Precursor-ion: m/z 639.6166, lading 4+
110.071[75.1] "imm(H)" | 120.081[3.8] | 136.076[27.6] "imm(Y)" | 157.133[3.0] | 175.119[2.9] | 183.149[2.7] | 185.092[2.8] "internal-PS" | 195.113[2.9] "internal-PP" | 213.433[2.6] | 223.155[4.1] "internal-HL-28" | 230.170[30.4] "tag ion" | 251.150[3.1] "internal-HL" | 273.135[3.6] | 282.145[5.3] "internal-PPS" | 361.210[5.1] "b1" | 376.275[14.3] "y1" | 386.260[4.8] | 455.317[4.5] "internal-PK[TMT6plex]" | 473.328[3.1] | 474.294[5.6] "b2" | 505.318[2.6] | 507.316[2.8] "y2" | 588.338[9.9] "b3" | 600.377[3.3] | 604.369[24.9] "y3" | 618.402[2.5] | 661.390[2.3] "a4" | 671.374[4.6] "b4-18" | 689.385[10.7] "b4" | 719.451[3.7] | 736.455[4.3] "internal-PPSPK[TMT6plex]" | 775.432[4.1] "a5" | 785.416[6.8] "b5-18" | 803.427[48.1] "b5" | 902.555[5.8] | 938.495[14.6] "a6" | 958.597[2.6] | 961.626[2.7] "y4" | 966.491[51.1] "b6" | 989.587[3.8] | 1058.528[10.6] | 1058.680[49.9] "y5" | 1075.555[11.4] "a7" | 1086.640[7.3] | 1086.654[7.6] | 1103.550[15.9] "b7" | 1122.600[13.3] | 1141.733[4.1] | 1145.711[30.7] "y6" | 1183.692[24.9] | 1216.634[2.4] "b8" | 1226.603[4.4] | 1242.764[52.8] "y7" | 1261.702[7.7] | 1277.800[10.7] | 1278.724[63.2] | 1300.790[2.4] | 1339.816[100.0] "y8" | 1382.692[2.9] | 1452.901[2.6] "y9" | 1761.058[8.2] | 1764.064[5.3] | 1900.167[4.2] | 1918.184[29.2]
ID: [TMT6plex]-MLNTNYHLPPSPK[TMT6plex]PMK[TMT6plex] (firm, 99%)
Chemical formula: C108[13C]12H194N25[15N]3O28S2
Monoisotopic mass: 2554.4372 Da
Precursor error: +0.0 ppm
Matched intensity: 71%
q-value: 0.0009
Organism: Homo sapiens

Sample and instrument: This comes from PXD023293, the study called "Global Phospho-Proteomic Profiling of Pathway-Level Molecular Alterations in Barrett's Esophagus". The material is from Homo sapiens. The sample: material: esophageal biopsy; multiplexed: Barrett's esophagus, paired adjacent normal and non-Barrett's control biopsies. The enzyme used for digestion was trypsin. The instrument was Q Exactive HF-X. Fragments with a clear isotope pattern were recalculated as singly charged ions.